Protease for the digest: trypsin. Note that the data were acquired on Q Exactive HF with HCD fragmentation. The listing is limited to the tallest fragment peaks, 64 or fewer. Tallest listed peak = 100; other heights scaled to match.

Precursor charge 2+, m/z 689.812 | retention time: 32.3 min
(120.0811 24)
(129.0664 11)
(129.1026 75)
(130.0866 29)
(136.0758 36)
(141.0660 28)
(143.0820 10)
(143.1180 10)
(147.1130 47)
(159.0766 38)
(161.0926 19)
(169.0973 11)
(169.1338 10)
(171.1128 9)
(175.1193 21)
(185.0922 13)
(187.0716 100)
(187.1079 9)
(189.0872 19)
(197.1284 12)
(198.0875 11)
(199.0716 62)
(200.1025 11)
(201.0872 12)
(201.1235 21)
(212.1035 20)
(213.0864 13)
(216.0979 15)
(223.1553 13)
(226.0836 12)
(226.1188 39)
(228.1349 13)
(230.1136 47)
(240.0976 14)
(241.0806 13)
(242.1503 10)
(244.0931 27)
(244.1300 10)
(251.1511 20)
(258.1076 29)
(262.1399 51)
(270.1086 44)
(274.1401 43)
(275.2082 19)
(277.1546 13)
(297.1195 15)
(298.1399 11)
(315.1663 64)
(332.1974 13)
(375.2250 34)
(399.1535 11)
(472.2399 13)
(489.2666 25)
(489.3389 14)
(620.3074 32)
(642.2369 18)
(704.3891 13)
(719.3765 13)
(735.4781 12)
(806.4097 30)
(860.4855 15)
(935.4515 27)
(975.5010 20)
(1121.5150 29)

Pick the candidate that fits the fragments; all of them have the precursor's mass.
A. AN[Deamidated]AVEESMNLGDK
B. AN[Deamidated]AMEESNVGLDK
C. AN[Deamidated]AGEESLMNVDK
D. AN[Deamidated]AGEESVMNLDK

D, namely AN[Deamidated]AGEESVMNLDK. Looking at matched b and y ions, we get 5 for A, 6 for B, 8 for C and 11 for D.

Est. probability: 98%
Assignments:
internal AG 129.0664
y1-H2O 129.1026
y1-NH3 130.0866
y1 147.1130
a2 159.0766
internal SV-H2O 169.0973
b2 187.0716
internal SV 187.1079
internal NL 228.1349
a3 230.1136
b3-H2O 240.0976
b3-NH3 241.0806
internal N[Deamidated]AG 244.0931
y2-H2O 244.1300
b3 258.1076
y2 262.1399
b4-H2O 297.1195
y3 375.2250
y4-NH3 472.2399
y4 489.2666
y5 620.3074
b7-H2O 642.2369
y6 719.3765
y7 806.4097
y8 935.4515
y10 1121.5150